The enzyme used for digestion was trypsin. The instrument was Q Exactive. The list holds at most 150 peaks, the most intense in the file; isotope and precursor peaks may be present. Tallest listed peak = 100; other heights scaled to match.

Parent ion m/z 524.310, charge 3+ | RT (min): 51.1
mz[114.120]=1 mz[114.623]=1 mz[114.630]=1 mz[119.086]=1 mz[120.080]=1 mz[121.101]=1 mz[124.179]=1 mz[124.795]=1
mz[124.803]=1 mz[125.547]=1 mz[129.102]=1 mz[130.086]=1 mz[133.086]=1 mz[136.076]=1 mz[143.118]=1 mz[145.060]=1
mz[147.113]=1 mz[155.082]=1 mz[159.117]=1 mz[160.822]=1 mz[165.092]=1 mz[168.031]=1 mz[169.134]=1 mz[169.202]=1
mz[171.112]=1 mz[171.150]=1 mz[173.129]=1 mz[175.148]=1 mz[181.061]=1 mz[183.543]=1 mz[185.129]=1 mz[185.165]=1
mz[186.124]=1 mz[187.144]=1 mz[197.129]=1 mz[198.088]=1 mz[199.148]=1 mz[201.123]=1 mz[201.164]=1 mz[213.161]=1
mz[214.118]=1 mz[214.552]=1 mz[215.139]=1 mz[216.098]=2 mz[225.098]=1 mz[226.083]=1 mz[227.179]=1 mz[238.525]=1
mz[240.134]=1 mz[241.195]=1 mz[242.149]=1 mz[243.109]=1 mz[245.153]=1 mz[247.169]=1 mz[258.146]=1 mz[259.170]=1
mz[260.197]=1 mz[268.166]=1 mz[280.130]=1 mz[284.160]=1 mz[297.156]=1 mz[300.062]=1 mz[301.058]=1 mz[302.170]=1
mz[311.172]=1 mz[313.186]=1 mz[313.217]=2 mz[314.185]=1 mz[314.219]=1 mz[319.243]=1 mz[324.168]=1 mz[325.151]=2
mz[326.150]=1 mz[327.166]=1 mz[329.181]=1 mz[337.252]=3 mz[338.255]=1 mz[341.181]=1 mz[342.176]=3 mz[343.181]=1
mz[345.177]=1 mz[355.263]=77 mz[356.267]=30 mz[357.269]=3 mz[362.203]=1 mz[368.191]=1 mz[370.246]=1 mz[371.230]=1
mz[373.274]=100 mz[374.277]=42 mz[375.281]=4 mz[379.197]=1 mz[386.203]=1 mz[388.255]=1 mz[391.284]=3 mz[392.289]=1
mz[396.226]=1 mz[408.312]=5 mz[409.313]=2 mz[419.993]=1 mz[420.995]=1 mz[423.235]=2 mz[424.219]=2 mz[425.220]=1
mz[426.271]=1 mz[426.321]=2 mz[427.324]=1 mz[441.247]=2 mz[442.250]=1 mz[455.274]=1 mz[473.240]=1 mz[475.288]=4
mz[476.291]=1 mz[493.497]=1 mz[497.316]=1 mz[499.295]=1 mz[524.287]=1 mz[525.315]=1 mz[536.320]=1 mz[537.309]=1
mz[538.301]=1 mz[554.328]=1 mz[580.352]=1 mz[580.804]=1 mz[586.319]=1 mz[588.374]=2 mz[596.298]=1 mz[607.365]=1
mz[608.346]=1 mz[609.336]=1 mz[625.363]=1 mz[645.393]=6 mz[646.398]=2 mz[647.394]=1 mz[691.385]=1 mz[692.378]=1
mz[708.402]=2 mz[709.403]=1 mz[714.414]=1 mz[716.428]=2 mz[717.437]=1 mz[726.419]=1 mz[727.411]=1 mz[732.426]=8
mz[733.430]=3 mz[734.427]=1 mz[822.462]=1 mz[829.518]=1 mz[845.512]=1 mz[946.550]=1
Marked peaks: 129.102 is y1-H2O, 130.086 is y1-NH3, 147.113 is y1, 225.098 is b2-H2O, 226.083 is b2-NH3, 243.109 is b2, 260.197 is y2, 314.185 is a3, 324.168 is b3-H2O, 325.151 is b3-NH3, 342.176 is b3, 343.181 is b3 isotope, 370.246 is y3-H2O, 371.230 is y3-NH3, 388.255 is y3, 423.235 is b4-H2O, 424.219 is b4-NH3, 425.220 is b4-NH3 isotope, 441.247 is b4, 442.250 is b4 isotope, 475.288 is y4, 476.291 is y4 isotope, 536.320 is b5-H2O, 537.309 is b5-NH3, 554.328 is b5, 588.374 is y5, 608.346 is b6-NH3, 625.363 is b6, 645.393 is y6, 646.398 is y6 isotope, 708.402 is b7-H2O, 709.403 is b7-H2O isotope, 714.414 is y7-H2O, 726.419 is b7, 732.426 is y7, 733.430 is y7 isotope, 734.427 is y7 2nd isotope, 845.512 is y8, 946.550 is y9
Suggested sequence: QNVVLATISGLSQIK
Confidence: almost certain, 99%
Modifications: none
Theoretical neutral mass: 1569.9090 Da
Explained intensity: 15%
Cleavages seen: 13 of 14
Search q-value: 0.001
Precursor neutral mass: 1569.908 Da
Order taken from the database: Q1-N2